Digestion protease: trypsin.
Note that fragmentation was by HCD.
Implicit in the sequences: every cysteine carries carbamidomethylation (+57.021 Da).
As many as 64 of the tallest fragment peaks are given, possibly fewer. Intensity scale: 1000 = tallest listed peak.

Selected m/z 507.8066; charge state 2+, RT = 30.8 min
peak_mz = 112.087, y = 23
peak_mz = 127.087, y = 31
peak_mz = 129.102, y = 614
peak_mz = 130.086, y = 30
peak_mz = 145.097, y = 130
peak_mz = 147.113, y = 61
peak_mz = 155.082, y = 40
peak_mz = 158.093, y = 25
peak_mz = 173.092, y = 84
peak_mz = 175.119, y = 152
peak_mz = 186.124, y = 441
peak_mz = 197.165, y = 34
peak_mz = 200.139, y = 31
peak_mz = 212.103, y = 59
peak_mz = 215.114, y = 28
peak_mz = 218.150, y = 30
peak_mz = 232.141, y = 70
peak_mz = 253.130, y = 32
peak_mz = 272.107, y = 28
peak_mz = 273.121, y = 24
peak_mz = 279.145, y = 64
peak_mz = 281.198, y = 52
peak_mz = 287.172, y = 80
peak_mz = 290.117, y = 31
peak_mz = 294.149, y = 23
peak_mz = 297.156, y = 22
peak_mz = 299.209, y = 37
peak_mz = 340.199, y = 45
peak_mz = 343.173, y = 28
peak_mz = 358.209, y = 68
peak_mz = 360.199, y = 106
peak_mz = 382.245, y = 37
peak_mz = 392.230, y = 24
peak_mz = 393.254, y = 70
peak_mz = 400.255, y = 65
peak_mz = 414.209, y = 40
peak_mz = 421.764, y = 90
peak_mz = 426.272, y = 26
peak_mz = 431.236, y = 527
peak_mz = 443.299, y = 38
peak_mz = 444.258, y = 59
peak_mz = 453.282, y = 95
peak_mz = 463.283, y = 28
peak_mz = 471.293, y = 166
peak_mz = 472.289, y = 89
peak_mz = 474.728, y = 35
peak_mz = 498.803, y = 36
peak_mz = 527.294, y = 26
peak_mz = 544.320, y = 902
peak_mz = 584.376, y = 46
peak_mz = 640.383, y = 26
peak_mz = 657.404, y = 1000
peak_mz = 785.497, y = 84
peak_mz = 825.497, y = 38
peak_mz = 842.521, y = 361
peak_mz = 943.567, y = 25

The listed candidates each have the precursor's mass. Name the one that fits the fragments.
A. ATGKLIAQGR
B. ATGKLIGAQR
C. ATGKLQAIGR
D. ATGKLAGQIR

Answer: A (ATGKLIAQGR). Matched b and y fragment ions: 16 for A, 14 for B, 13 for C and 12 for D.

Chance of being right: 99%
Fragment assignments:
| m/z | ion |
|---|---|
| 112.087 | imm R-NH3 |
| 145.097 | a(2) |
| 155.082 | b(2)-H2O |
| 158.093 | y(1)-NH3 |
| 173.092 | b(2) |
| 175.119 | y(1) |
| 186.124 | int(GK) |
| 212.103 | b(3)-H2O |
| 215.114 | y(2)-NH3 |
| 232.141 | y(2) |
| 287.172 | int(TGK) |
| 299.209 | int(GKL) |
| 340.199 | b(4)-H2O |
| 343.173 | y(3)-NH3 |
| 358.209 | b(4) |
| 360.199 | y(3) |
| 393.254 | y(7)++ |
| 400.255 | int(TGKL) |
| 414.209 | y(4)-NH3 |
| 421.764 | y(8)++ |
| 426.272 | int(LIAQ) |
| 431.236 | y(4) |
| 443.299 | a(5) |
| 453.282 | b(5)-H2O |
| 463.283 | y(9)-H2O++ |
| 471.293 | b(5) |
| 472.289 | y(9)++ |
| 498.803 | parent-H2O++ |
| 527.294 | y(5)-NH3 |
| 544.320 | y(5) |
| 584.376 | b(6) |
| 640.383 | y(6)-NH3 |
| 657.404 | y(6) |
| 785.497 | y(7) |
| 825.497 | y(8)-NH3 |
| 842.521 | y(8) |
| 943.567 | y(9) |